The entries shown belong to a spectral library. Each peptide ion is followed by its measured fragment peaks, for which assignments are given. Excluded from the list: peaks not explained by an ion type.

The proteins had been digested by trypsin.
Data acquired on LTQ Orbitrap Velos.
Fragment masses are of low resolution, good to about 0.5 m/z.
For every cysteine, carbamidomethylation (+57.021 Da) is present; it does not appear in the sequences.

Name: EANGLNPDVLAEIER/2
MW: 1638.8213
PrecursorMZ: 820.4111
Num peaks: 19
354.1 90 b4-H2O
467.2 71 b5-H2O
485.2 45 b5
546.3 61 y4
581.3 77 b6-H2O
582.3 101 b6-NH3
599.3 80 b6
617.4 101 y5
654.5 999 y12-H2O++
720.6 82 y13++
730.4 168 y6
731.5 68 y6 13C
893.3 62 b9-NH3
1041.5 667 y9
1042.5 375 y9 13C
1155.5 342 y10
1156.5 220 y10 13C
1307.6 202 y12-H2O
1308.6 105 y12-H2O 13C
ID confidence: 0.99